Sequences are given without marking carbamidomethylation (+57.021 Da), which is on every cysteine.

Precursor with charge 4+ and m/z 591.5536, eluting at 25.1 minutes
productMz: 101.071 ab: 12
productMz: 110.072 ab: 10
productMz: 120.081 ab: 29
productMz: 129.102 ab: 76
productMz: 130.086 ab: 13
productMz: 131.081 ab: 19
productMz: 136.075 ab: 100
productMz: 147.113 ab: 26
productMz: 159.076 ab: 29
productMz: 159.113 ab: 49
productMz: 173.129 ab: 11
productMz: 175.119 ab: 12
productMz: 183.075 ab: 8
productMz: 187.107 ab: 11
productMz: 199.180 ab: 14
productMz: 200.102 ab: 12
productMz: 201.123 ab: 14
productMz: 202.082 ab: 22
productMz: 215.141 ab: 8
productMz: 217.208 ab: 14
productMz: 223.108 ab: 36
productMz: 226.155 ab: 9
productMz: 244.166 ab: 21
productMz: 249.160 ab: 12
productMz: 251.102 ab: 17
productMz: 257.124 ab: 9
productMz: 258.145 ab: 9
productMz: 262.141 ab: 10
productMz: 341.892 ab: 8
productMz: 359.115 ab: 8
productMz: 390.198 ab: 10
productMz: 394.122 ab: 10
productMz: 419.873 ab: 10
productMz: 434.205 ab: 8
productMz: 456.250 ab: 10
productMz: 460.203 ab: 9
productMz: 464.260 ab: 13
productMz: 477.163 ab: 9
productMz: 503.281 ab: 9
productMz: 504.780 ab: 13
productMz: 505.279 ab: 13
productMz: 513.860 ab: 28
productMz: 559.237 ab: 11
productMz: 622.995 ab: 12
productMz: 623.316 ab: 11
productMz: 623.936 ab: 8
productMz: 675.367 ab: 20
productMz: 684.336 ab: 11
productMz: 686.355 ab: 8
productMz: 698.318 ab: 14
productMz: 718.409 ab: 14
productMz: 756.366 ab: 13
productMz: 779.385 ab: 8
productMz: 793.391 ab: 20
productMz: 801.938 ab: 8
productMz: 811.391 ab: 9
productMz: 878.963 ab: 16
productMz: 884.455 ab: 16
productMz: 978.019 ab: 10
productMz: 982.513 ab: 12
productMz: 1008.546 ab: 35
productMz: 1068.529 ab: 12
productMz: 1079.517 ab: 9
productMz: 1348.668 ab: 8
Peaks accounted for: 101.071 Imm-Q | 110.072 Imm-H | 129.102 y1-18 | 130.086 y1-17 | 131.081 a2 | 136.075 Imm-Y | 147.113 y1 | 159.076 b2 | 262.141 y2 | 390.198 y4 | 394.122 DDY internal | 456.250 y9^2+ | 503.281 y5 | 504.780 y10^2+ | 505.279 y10^2+ 13C | 675.367 y7 | 978.019 y18^2+ | 1008.546 y10
Peptide candidates:
- TGSYAQDDYIIKPHVTALGADK: fairly high
PTMs: none | Mass error: +2.0 ppm | Intensity explained: 40% | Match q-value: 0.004 | Protein: Large ribosomal subunit protein uL10-like insertion domain-containing protein (H312_01363, A0A059F278) | Position in protein: 117-138 | Species: Anncaliia algerae | Neutral mass: 2362.185 Da

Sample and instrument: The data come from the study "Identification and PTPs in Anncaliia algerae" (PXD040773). Species of origin: Anncaliia algerae. Recorded for this sample: material: purified polar tubes from germinated spores; extract: 2.5% SDS extract. Protease: trypsin. Tandem mass spectra were obtained on Q Exactive HF by means of HCD fragmentation.